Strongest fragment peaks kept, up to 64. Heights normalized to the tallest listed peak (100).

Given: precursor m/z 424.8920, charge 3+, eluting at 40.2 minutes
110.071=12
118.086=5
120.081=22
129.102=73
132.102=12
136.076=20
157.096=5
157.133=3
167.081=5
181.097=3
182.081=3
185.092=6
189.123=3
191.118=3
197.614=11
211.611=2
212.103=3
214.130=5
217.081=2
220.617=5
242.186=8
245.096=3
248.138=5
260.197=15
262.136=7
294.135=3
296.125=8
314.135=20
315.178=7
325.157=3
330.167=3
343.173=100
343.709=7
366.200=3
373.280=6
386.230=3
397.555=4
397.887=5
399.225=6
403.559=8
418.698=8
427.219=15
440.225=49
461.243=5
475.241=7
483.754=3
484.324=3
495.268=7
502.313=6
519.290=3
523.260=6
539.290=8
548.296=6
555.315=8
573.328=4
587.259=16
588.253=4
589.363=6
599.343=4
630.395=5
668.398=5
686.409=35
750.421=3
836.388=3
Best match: RGEPM[+15.9949]PSELKL
Posterior probability: 99%
Competing matches: none close
PTMs: oxidation on M5
Theoretical neutral mass: 1271.6544 Da
Intensity explained: 58%
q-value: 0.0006
Residues the ladder does not order: R1-G2, P6-E8
Annotation:
  132.102 y1+ +L
  260.197 y2+ +K
  373.280 y3+ +L
  686.409 y6+ +PSE
  343.709 y6++
  214.130 b2+ +RG
  343.173 b3+ +E
  440.225 b4+ +P
  220.617 b4++
  587.259 b5+ +M[+15.9949]
  294.135 b5++
  242.186 y2-H2O+
  668.398 y6-H2O+
  211.611 b4-H2O++
  212.103 b4-NH3++
  523.260 b5-CH4SO+
  836.388 b8-CH4SO+
  315.178 a3+
  403.559 p-CH4SO+++
  157.096 PS-CO internal
  167.081 PS-H2O internal
  185.092 PS internal
  217.081 SE internal
  245.096 PM[+15.9949] internal
  296.125 PSE-H2O internal
  314.135 PSE internal
  330.167 SEL internal
  427.219 PSEL internal
  555.315 PSELK internal

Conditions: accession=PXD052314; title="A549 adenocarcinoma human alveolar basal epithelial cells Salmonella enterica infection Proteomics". Species listed for the study: Escherichia coli and Homo sapiens. Experimental condition: strain: A549; material: cells. There was no protease digestion in this experiment. Instrument: Orbitrap Exploris 480, HCD.